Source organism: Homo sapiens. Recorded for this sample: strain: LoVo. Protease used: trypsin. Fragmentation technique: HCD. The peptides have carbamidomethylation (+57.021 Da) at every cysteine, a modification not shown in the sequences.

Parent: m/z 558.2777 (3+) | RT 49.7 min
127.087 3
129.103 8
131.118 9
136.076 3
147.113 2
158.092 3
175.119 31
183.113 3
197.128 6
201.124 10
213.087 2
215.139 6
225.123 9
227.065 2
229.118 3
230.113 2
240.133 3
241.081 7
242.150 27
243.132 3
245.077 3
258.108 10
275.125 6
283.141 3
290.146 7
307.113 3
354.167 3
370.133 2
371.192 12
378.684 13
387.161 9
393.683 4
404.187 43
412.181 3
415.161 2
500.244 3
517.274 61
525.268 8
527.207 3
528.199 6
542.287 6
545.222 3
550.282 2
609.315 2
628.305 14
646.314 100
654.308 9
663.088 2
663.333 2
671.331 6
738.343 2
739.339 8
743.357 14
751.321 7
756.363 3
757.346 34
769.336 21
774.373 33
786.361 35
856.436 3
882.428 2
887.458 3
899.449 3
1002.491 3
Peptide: [+43.0058]-LQEKEDLQELNDR
Confidence: 55%
Runners-up: LQEK[+43.0058]EDLQELNDR (prob. 45%)
Too few site-determining ions to place the modification firmly.
Species: Homo sapiens
Matched peaks, taking the likeliest candidate:
ion	m/z
y(1) +R	175.119
y(2) +D	290.146
y(3) +N	404.187
y(4) +L	517.274
y(5) +E	646.314
y(6) +Q	774.373
y(7) +L	887.458
y(8) +D	1002.491
b(4)	542.287
b(5) +E	671.331
b(6) +D	786.361
b(6)++	393.683
b(7) +L	899.449
y(1)-NH3	158.092
y(3)-NH3	387.161
y(4)-NH3	500.244
y(5)-H2O	628.305
y(6)-H2O	756.363
y(6)-NH3	757.346
y(6)-H2O++	378.684
b(4)-NH3	525.268
b(5)-NH3	654.308
b(6)-NH3	769.336
b(7)-NH3	882.428
a(1)	129.103
int DL-CO	201.124
int EL-CO	215.139
int EL-H2O	225.123
int ED-H2O	227.065
int DL	229.118
int QE-CO	230.113
int LQ	242.150
int EL	243.132
int ED	245.077
int QE	258.108
int LQE	371.192